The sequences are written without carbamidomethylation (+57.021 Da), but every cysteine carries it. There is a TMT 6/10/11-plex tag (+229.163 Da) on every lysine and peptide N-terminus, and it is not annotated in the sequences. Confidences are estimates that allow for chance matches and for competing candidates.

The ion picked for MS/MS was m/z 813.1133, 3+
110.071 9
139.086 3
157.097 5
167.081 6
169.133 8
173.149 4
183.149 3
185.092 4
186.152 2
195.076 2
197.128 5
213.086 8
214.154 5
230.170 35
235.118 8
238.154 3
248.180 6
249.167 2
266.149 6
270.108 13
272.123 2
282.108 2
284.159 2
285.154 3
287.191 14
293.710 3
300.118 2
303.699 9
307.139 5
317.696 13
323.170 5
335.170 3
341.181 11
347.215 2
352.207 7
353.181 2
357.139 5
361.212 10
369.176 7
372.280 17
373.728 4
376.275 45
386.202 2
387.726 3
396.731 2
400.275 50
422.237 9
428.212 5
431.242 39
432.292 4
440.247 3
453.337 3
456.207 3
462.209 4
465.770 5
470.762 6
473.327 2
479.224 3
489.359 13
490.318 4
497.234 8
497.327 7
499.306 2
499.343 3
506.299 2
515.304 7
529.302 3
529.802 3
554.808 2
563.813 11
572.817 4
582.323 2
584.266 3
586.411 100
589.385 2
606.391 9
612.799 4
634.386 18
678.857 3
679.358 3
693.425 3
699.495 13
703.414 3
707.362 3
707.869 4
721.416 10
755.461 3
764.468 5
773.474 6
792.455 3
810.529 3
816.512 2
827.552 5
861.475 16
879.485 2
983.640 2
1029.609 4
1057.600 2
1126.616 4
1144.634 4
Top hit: GIPHSAS(+79.97)PVSPDGVQIPLK (prob. 90%); else GIPHSASPVS(+79.97)PDGVQIPLK (prob. 5%)
The site of the modification is ambiguous.
Formula: C101[13C]8H180N25[15N]2O33P
Calculated mass: 2436.3184 Da
Precursor mass error: -0.1 ppm
Matched intensity: 76%
Bond coverage: 12 of 18
Residues whose order the peaks leave open: S7-D12, G13-V14
Peak assignments under the best match:
110.071	H immonium
157.097	int GV
167.081	int SP-H2O
169.133	int PV-CO
185.092	int SP
197.128	int PV
213.086	int PD
230.170	whole tag
235.118	int PH
266.149	int PVS-H2O
270.108	int PDG
272.123	int DGV
282.108	int SPD-H2O
284.159	int PVS
285.154	int GVQ
287.191	b1
293.710	y3²⁺
300.118	int SPD
317.696	b4²⁺
352.207	b5-H2O²⁺
357.139	int SPDG
361.212	b5²⁺
369.176	int PDGV
372.280	a2
376.275	y1
387.726	b6-H2O²⁺
396.731	b6²⁺
400.275	b2
431.242	b7-H3PO4²⁺
489.359	y2
497.234	int PDGVQ
497.327	b3
529.302	b9-H3PO4²⁺
529.802	b9-H3PO4²⁺ isotope
572.817	b10-H3PO4²⁺
586.411	y3
606.391	a4
612.799	b10-H2O²⁺
634.386	b4
678.857	b12-H3PO4²⁺
679.358	b12-H3PO4²⁺ isotope
693.425	a5
699.495	y4
703.414	b5-H2O
707.362	b13-H3PO4²⁺
707.869	b13-H3PO4²⁺ isotope
721.416	b5
792.455	b6
810.529	y5-NH3
827.552	y5
861.475	b7-H3PO4
983.640	y7
1057.600	b9-H3PO4
1144.634	b10-H3PO4

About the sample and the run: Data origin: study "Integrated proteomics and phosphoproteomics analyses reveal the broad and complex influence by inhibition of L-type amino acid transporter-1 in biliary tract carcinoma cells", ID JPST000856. Sample species: Homo sapiens. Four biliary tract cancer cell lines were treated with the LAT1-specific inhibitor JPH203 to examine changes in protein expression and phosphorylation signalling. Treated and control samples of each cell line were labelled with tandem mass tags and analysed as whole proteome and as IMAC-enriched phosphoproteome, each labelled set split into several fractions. Conditions of this sample: strain: HuCCT1; material: biliary tract cancer cells; extract: IMAC phosphopeptide enrichment. Enzyme: trypsin. Acquisition was done on Q Exactive.